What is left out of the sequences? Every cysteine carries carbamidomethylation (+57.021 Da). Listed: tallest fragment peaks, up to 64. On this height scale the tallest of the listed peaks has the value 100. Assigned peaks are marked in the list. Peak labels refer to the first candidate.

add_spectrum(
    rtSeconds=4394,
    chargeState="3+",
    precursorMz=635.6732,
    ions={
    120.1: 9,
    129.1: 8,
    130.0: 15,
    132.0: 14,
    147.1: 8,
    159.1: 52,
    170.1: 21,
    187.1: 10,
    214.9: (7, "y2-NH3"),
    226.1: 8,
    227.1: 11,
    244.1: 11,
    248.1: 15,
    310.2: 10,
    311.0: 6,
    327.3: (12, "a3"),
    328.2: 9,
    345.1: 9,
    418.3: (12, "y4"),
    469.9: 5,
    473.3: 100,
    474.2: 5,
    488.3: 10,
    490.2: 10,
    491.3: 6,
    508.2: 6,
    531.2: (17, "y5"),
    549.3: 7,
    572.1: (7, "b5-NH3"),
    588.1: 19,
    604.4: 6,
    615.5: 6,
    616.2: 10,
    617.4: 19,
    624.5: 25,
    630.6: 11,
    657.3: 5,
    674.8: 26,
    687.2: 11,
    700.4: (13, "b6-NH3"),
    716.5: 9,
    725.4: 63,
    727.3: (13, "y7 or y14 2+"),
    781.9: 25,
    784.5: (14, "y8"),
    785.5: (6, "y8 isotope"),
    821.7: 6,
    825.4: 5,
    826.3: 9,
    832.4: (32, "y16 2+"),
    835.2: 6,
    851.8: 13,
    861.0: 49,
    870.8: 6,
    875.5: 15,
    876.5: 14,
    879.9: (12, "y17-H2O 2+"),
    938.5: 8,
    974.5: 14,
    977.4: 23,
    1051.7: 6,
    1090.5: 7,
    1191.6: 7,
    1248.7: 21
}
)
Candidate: QILPHQMTTAGPVLGEGR
Probability: 0.90
Next best: none close
PTMs: none; Molecular formula: C82H137N25O25S; Calculated mass: 1903.9938 Da; Precursor mass error: +2.1 ppm; Intensity explained: 15%; Bonds covered: 4 of 17; Protein match: F-box/WD repeat-containing protein 5 (FBXW5, Q969U6); Location: 369-386; Organism: Homo sapiens; Order taken from the database: Q1-I2, L3-A10, G11-V13, G15-R18

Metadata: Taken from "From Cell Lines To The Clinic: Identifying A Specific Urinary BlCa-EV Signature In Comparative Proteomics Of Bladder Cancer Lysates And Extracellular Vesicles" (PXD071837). Sample species: Homo sapiens. The sample was digested using trypsin. Spectra were recorded on Orbitrap Eclipse using HCD fragmentation. Fragments were measured at unit resolution, so match them within 0.5 m/z.